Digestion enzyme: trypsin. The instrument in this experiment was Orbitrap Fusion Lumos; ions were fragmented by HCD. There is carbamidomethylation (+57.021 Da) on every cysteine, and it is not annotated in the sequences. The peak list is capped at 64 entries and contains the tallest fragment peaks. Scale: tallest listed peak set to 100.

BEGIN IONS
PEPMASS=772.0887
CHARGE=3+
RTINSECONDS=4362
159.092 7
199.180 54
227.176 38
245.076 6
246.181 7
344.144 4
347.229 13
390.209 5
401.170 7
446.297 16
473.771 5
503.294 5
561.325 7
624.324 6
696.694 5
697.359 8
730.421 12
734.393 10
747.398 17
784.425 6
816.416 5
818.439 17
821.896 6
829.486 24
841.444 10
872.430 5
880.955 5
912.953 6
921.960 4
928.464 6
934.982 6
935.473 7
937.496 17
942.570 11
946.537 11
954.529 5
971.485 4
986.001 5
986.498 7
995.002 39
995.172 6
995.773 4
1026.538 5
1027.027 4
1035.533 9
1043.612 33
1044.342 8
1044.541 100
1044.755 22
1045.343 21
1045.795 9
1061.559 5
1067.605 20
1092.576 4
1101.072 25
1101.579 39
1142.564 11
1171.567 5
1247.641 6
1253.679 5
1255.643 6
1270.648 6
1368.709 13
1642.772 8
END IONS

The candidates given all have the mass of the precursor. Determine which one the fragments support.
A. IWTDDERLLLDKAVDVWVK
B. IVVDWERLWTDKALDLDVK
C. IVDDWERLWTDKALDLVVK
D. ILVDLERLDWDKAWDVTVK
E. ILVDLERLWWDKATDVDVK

D fits best. Matches among the b and y ions: 4 for A, 2 for B, 2 for C, 23 for D and 10 for E.

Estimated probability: 99%
Fragment matches:
246.18 → y_2
347.23 → y_3
446.30 → y_4
561.33 → y_5
747.40 → y_6
818.44 → y_7
946.54 → y_8
473.77 → y_8(2+)
1061.56 → y_9
1247.64 → y_10
624.32 → y_10(2+)
816.42 → y_13(2+)
880.96 → y_14(2+)
937.50 → y_15(2+)
995.00 → y_16(2+)
1044.54 → y_17(2+)
696.69 → y_17(3+)
1101.07 → y_18(2+)
734.39 → y_18(3+)
227.18 → b_2
1067.61 → b_9
1253.68 → b_10
1368.71 → b_11
784.43 → b_13(2+)
934.98 → b_15(2+)
872.43 → y_14-NH3(2+)
986.00 → y_16-H2O(2+)
986.50 → y_16-NH3(2+)
1035.53 → y_17-H2O(2+)
1092.58 → y_18-NH3(2+)
1026.54 → b_17-NH3(2+)
199.18 → a_2
159.09 → immonium W
1101.58 → y_18(2+) isotope